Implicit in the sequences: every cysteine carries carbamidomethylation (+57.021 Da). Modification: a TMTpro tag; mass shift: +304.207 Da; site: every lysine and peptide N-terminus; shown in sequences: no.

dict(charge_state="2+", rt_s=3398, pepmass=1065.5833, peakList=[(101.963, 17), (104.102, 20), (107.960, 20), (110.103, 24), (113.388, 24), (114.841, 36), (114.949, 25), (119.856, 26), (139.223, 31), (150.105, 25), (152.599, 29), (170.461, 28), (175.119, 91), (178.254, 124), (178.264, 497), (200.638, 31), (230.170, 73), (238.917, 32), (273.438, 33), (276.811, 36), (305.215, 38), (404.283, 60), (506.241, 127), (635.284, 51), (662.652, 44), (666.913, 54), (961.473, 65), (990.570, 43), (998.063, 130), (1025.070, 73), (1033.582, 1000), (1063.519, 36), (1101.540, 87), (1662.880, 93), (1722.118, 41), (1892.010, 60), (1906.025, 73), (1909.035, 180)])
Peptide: VKEGM[Oxidation]NIVEAMER
Probability correct: 90%
Modified residues: oxidation on M5
Chemical formula: C78[13C]14H158N20[15N]4O28S2
Explained intensity: 46%
Cleavages seen: 5 of 12
Organism: Mus musculus
Residues the ladder does not order: K2-M5, N6-V8, A10-E12
Ion assignments: y1+ = 175.119, y4+ = 506.241, y5+ = 635.284, y8+ = 961.473, b1+ = 404.283, y10-CH4SO+ = 1101.540, y12-CH4SO+ = 1662.880, precursor-CH4SO++ = 1033.582, cleaved tag = 305.215

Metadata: The sample was prepared from Mus musculus. The sample: material: heart. Digested with trypsin. Run on Orbitrap Fusion Lumos, fragmented with HCD.